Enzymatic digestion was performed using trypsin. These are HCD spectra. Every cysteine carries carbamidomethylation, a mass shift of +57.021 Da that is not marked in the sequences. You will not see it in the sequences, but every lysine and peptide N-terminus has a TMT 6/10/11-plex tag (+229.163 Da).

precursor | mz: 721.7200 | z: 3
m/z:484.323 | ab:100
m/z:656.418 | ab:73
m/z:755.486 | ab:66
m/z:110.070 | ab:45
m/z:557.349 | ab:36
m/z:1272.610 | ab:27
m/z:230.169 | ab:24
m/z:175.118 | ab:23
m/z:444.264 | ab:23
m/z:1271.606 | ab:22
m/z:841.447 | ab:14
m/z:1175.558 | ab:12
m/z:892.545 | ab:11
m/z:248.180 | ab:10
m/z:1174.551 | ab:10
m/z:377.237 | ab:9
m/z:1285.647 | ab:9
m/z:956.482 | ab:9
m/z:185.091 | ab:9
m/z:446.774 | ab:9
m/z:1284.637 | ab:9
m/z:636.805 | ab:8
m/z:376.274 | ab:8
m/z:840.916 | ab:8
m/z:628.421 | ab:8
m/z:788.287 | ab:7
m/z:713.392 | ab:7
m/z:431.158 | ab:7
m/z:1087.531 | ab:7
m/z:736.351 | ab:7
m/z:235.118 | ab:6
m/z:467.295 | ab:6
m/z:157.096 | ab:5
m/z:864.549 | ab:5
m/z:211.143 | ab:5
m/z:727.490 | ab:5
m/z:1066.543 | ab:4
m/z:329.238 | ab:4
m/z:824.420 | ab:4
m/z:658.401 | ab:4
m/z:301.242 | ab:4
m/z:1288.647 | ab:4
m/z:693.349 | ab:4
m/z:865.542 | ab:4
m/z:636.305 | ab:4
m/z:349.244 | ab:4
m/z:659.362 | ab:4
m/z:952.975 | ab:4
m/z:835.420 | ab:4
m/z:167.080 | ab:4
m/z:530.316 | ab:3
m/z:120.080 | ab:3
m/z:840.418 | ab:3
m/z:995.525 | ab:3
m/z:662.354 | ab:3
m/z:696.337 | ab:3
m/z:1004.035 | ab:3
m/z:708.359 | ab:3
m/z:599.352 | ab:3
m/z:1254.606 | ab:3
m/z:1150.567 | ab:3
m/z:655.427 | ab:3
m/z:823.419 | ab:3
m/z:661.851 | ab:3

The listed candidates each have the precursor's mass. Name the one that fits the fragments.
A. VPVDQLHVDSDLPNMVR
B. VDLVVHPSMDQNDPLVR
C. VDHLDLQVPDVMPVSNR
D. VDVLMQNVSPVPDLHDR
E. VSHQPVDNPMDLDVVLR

B, i.e. VDLVVHPSMDQNDPLVR. Matched b and y ions by option: 2 for A, 19 for B, 3 for C, 4 for D and 3 for E.

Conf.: 0.99
Peak identities:
mz,ion
175.118,y1
484.323,y4
599.352,y5
713.392,y6
841.447,y7
956.482,y8
1087.531,y9
1174.551,y10
1271.606,y11
636.305,y11^2
329.238,b1
444.264,b2
557.349,b3
656.418,b4
755.486,b5
892.545,b6
446.774,b6^2
661.851,b10^2
840.418,b13^2
467.295,y4-NH3
824.420,y7-NH3
301.242,a1
628.421,a4
727.490,a5
864.549,a6
157.096,internal PS-CO
167.080,internal PS-H2O
185.091,internal PS
211.143,internal PL
235.118,internal HP
431.158,internal PSMD
110.070,immonium H
230.169,cleaved tag
662.354,b10^2 isotope
1175.558,y10 isotope
1272.610,y11 isotope